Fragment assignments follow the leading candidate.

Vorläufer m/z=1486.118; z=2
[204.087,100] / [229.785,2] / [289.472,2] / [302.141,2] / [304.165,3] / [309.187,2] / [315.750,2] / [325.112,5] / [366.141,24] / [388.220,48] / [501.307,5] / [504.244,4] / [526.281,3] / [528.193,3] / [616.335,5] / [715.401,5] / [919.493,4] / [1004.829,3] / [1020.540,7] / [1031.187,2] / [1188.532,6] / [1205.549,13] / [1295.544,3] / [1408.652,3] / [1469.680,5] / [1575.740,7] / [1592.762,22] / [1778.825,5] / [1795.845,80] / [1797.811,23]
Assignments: y4 388.220, y5 +I 501.307, y6 +D 616.335, y7 +V 715.401, y9 +GF 919.493, y10 +T 1020.540, b12 1205.549, b12-NH3 1188.532, ox HexNAc 204.087, ox HexHexNAc 366.141, ox Hex2HexNAc 528.193, Y0 1592.762, Y1 1795.845, GFV internal 304.165
Suggested sequence: NSAAN[Glycan:HexNAc2Hex6]DTGFVDIPSGK
Confidence in the match: 90%
PTMs: an N-glycan of composition HexNAc2Hex6 on N5 | Calculated monoisotopic mass: 2970.2235 Da | Intensity explained: 82% | Backbone bonds with an ion: 6 of 15 | Protein match: Cathepsin La isoform X1 (ctsla, A0A8M2BCJ2) | Location: 255-270 | Species: Danio rerio | Order taken from the database: N1-D6, G8-F9, P13-K16

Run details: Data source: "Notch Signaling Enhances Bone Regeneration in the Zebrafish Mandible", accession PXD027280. Sample source (organism): Danio rerio. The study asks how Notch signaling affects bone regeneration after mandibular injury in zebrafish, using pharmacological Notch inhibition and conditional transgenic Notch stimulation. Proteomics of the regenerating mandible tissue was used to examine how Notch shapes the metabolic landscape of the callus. Experimental condition: material: regenerating mandible tissue. The proteins had been digested by trypsin. Run on Q Exactive HF. Where isotope peaks gave a fragment's charge, it was converted to its singly charged m/z.